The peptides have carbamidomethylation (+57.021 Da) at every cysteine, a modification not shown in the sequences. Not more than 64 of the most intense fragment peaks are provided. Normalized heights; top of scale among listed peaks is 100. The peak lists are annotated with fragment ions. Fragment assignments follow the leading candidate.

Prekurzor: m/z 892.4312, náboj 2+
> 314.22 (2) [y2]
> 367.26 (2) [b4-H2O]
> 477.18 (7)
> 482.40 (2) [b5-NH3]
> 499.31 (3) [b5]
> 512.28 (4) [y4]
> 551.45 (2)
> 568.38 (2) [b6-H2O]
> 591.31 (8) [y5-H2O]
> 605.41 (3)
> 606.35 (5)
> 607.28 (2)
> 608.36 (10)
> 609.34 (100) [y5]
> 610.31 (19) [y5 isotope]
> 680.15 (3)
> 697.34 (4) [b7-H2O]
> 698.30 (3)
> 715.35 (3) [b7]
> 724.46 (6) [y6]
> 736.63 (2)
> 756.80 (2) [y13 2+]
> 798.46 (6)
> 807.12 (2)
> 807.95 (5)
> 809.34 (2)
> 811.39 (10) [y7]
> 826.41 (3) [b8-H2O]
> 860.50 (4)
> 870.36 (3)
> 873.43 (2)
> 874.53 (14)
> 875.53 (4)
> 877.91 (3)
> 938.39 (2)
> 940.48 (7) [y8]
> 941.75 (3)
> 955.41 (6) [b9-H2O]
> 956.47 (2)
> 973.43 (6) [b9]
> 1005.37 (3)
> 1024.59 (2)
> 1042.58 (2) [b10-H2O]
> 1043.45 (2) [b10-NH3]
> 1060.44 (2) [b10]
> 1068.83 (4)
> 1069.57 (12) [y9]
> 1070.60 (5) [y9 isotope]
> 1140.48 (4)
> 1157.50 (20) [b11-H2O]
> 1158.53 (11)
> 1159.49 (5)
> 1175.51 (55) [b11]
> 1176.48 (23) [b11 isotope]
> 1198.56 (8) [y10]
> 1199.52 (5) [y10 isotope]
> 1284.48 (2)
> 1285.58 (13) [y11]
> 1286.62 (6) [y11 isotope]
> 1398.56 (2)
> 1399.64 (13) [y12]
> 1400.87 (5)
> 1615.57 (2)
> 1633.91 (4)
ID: VATLNSEEESDPPTYK[+4.0251] (99%)
Molecular formula: C76H114[2H]4N18O31; Mass error: +1.0 ppm; Matched intensity: 73%; Measured neutral mass: 1782.848 Da; Order taken from the database: V1-T3, P13-T14, Y15-K16

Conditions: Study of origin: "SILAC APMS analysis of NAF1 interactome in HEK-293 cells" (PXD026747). This sample is of Homo sapiens origin. Affinity purification of GFP-tagged H/ACA RNP proteins (NAF1, NHP2, GAR1) from inducible HEK293 cells with SILAC labelling against control cells without the tagged protein. The aim is to map the interactome and the assembly intermediates of box H/ACA RNPs. Recorded for this sample: strain: Flp-In T-REx 293; material: cells; time: 3 h induction. The protease here was trypsin. The spectra were recorded on LTQ Orbitrap Elite. Expect fragment mass errors of up to 0.5 m/z.